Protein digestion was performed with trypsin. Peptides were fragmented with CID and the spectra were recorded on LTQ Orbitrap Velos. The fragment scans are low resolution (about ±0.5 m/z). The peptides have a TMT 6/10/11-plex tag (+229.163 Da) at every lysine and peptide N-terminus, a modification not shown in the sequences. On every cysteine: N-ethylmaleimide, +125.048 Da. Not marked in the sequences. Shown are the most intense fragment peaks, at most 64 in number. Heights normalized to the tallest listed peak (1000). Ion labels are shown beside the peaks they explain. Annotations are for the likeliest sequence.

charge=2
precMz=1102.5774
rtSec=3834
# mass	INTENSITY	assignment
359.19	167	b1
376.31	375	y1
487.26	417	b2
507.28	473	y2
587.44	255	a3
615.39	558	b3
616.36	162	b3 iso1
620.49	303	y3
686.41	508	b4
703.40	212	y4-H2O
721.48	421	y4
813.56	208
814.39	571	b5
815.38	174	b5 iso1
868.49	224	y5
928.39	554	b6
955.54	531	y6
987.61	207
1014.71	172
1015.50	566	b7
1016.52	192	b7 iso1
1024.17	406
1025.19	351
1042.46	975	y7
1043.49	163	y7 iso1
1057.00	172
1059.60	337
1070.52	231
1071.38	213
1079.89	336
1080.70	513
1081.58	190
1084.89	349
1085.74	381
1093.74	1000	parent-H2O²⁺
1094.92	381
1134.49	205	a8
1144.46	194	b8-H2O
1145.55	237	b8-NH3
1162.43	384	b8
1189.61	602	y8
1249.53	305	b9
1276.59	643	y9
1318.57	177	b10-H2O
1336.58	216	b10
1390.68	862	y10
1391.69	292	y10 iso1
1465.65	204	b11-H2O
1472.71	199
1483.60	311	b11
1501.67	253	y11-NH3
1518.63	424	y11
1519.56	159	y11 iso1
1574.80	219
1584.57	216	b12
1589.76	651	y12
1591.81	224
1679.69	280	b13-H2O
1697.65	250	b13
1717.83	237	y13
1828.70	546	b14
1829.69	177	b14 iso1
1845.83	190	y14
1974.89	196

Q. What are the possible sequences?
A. EQQAQNSFSSFTLMK (prob. 99%)